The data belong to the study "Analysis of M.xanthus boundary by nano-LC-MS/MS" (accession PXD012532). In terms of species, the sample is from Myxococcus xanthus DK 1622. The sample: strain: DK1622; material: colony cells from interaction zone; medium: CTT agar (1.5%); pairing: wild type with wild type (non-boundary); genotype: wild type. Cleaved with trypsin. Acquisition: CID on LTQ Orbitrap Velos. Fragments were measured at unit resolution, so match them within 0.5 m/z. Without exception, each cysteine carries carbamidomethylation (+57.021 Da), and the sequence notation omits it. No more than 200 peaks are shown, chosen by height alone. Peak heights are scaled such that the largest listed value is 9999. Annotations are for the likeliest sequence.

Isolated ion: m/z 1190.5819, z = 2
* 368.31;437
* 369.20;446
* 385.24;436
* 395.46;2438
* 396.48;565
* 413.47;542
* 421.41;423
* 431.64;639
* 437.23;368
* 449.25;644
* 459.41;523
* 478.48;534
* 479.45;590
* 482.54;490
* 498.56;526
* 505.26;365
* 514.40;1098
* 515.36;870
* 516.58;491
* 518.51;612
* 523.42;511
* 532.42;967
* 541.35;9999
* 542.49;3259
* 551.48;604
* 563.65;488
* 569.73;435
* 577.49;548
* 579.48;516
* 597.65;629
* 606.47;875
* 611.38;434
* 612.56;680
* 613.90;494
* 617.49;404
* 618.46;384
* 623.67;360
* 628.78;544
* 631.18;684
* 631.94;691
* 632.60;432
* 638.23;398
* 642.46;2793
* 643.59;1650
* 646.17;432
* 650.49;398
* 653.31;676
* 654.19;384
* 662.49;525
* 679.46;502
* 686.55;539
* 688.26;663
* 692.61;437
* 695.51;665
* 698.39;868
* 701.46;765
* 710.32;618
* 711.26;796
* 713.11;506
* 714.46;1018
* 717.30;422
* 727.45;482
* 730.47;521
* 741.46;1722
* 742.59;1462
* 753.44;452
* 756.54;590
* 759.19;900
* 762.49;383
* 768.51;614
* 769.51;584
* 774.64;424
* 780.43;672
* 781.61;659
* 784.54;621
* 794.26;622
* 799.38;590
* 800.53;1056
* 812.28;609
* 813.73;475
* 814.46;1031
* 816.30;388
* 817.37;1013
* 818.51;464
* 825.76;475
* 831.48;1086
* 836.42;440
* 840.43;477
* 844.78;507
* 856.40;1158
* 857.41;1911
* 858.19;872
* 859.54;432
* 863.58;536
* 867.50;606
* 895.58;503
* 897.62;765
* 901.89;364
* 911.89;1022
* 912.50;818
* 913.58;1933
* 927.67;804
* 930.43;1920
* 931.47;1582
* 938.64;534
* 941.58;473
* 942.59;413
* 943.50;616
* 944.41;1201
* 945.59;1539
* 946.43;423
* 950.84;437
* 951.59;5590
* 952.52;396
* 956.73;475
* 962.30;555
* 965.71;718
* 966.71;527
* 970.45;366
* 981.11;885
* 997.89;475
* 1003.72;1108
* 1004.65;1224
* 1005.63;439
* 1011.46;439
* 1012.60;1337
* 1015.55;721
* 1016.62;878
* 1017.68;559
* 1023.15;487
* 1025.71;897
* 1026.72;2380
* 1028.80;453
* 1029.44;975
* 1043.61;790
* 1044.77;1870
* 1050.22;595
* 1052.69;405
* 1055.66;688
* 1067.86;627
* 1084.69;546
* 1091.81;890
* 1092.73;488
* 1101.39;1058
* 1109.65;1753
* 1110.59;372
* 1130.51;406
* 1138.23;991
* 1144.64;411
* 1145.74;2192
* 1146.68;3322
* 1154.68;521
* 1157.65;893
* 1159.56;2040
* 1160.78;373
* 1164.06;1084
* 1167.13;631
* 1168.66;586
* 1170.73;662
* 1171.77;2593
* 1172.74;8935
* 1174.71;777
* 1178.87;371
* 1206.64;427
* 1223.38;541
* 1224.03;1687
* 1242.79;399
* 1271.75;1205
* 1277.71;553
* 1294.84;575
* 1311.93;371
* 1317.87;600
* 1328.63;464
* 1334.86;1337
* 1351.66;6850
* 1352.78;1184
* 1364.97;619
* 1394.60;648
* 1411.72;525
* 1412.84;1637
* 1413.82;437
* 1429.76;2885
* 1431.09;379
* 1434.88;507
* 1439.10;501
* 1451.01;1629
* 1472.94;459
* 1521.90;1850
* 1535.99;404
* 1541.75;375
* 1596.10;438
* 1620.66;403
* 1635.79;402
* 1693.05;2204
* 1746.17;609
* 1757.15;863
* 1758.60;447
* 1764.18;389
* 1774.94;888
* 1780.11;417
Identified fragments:
459.41  y4
606.47  y5 +F
753.44  y6 +F
951.59  y8 +PT
1052.69  y9 +T
1109.65  y10 +G
1294.84  y12 +AN
1351.66  y13 +G
1451.01  y14 +V
1521.90  y15 +A
1693.05  y17 +GN
617.49  b6
859.54  b9 +AGN
930.43  b10 +A
1029.44  b11 +V
1157.65  b13 +GA
1271.75  b14 +N
1328.63  b15 +G
1429.76  b16 +T
1774.94  b19 +PTF
727.45  b8-H2O
912.50  b10-H2O
913.58  b10-NH3
1012.60  b11-NH3
1411.72  b16-H2O
1412.84  b16-NH3
831.48  a9
952.52  y8 M+1
1110.59  y10 M+1
1352.78  y13 M+1
1413.82  b16-NH3 M+1
Interpretation: VEADMAAGNAVGANGTPTFFINGR
Chance of being right: 90%
Molecular formula: C102H158N30O34S | Theoretical neutral mass: 2379.1277 Da | Precursor error: +9.0 ppm | Intensity explained: 23% | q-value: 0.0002 | Protein match: DSBA-like thioredoxin domain protein (MXAN_3206, Q1D7G6)